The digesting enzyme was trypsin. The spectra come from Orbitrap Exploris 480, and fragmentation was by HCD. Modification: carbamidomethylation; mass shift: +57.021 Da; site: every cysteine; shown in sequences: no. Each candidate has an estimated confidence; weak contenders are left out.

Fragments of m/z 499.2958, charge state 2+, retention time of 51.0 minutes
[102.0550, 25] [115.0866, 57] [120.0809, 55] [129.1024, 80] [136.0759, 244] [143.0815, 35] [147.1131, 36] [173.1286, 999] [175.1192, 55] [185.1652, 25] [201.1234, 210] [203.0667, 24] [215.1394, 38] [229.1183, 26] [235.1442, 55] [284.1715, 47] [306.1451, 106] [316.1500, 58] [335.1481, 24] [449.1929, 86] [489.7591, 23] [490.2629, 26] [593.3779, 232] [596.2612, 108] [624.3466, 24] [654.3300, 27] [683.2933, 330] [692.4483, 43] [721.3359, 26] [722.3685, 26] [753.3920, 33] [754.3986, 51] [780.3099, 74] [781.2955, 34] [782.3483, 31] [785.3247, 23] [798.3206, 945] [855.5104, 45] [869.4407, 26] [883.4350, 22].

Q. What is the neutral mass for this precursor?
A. Take the m/z, subtract 1.00728, multiply what remains by 2, and you get 996.577 Da.

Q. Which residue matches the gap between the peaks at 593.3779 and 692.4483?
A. Subtraction gives 99.0704, which matches the residue mass of valine (V) (99.0684).

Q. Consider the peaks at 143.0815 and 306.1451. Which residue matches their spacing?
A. A difference of 163.0636 is observed; it matches tyrosine (Y), residue mass 163.0633.

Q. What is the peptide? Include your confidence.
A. AAYVPLVHK
Match confidence: very high, 99%
Also possible: none

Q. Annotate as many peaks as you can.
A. {"147.1131": "y1", "284.1715": "y2", "593.3779": "y5", "692.4483": "y6", "855.5104": "y7", "143.0815": "b2", "306.1451": "b3", "129.1024": "y1-H2O", "115.0866": "a2", "136.0759": "imm Y"}
Apparently also in the isolation window: SLDSFNCR (2+), giving y1 175.1192, b2 201.1234, b3 316.1500, y2 335.1481, y3 449.1929, y4 596.2612, y5 683.2933, y6 798.3206